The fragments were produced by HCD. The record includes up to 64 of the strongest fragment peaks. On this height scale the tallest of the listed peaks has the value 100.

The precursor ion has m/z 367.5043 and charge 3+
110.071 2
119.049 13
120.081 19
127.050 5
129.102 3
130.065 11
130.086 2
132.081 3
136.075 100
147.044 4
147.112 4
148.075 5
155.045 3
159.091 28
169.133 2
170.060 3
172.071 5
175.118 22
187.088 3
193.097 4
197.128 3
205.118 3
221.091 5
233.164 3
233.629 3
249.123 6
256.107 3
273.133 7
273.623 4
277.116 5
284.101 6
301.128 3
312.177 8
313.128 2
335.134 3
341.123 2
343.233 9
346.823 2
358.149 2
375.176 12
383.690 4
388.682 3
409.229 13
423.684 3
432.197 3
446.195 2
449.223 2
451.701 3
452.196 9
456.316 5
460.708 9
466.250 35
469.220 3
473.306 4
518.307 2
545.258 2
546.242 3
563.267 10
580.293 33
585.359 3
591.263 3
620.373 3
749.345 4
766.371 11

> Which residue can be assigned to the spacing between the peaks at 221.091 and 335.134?
The gap is 114.043, which matches asparagine (N), residue mass 114.043.

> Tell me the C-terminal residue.
It is arginine (R).

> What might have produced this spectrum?
YGNWNGPHR (confidence 99%)

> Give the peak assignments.
- immonium H, 110.071
- immonium Y, 136.075
- immonium W, 159.091
- GN internal, 172.071
- y1, 175.118
- a2, 193.097
- y3 2+, 205.118
- b2, 221.091
- y4 2+, 233.629
- NW-CO internal, 273.133
- NW internal, 301.128
- y2, 312.177
- b3, 335.134
- GNW internal, 358.149
- y6-NH3 2+, 375.176
- y6 2+, 383.690
- y3, 409.229
- y7-NH3 2+, 432.197
- y4-NH3, 449.223
- y8-NH3 2+, 460.708
- y4, 466.250
- y8 2+, 469.220
- y5-NH3, 563.267
- y5, 580.293
- y6-NH3, 749.345
- y6, 766.371

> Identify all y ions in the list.
y1, y2, y3, y4, y5, y6 and y8.

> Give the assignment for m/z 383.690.
The ion at m/z 383.690 is y6 2+, corresponding to the last 6 residues (WNGPHR), charge 2+.